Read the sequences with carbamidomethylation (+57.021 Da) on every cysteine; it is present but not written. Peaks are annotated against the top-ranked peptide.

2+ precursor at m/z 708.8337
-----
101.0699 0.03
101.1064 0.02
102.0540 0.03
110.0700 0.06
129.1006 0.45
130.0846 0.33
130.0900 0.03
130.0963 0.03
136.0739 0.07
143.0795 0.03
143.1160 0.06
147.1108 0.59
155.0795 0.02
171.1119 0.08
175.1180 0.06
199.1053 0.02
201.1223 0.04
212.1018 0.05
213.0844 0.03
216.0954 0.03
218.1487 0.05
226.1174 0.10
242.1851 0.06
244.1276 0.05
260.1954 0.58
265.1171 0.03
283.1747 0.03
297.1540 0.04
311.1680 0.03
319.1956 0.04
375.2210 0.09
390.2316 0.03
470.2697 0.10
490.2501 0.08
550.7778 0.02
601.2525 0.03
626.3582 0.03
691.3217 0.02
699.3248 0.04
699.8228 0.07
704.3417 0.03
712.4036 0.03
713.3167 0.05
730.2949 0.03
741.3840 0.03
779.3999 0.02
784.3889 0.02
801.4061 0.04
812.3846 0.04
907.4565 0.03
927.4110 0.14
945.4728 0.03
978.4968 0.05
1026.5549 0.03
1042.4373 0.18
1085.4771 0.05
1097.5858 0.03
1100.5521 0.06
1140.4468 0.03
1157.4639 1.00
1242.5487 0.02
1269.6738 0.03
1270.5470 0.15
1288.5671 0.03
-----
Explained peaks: 147.1108: y1 +K | 260.1954: y2 +L | 375.2210: y3 +D | 490.2501: y4 +D | 704.3417: y6 +VD | 213.0844: b2 +[-17.0265]-QT | 713.3167: b6 | 812.3846: b7 +V | 927.4110: b8 +D | 1042.4373: b9 +D | 1157.4639: b10 +D | 1270.5470: b11 +L | 129.1006: y1-H2O | 130.0846: y1-NH3 | 242.1851: y2-H2O | 1140.4468: b10-NH3 | 784.3889: a7 | 1242.5487: a11 | 699.8228: precursor-H2O(2+) | 216.0954: internal-SQ | 101.0699: Imm-Q | 101.1064: Imm-K | 102.0540: Imm-E
Shortlist:
#1 [-17.0265]-QTSQERVDDDLK (confidence 0.98)
Mods: cyclisation to pyroglutamate on the N-terminus
Calculated monoisotopic mass: 1415.6529 Da
Explained intensity: 71%
Bond coverage: 7 of 11
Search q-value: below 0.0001
Protein match: Envoplakin a (evpla, A0A671YGU6)
Position in protein: 763-774
Taxon: Sparus aurata

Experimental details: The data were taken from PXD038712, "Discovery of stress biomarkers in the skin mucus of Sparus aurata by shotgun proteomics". The biological source of the sample is Sparus aurata. Experimental condition: material: skin mucus; treatment: hypoxia. Proteins were cut into peptides with trypsin. For these measurements the instrument was Q Exactive.